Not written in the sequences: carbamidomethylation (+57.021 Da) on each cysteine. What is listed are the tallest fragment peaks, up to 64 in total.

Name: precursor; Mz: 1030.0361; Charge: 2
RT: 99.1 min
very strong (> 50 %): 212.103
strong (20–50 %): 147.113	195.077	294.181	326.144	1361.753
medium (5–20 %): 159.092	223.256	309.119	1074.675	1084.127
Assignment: NPNWWGETPKLETVLFK
ID confidence: 0.90
Calculated mass: 2058.0575 Da; Matched intensity: 89%; Backbone bonds with an ion: 6 of 16
Ion assignments: 147.11 y1 | 159.09 immonium W | 195.08 b2-NH3 | 212.10 b2 | 294.18 y2 | 309.12 b3-NH3 | 326.14 b3 | 1074.68 y9 | 1361.75 y12

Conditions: This one is from Microbacterium sp. LEw-1055. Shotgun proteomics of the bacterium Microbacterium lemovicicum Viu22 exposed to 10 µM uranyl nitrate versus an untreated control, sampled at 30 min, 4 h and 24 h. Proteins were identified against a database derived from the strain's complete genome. The sample: strain: Viu22. Digestion was done with trypsin. The peptides were measured on Q Exactive HF.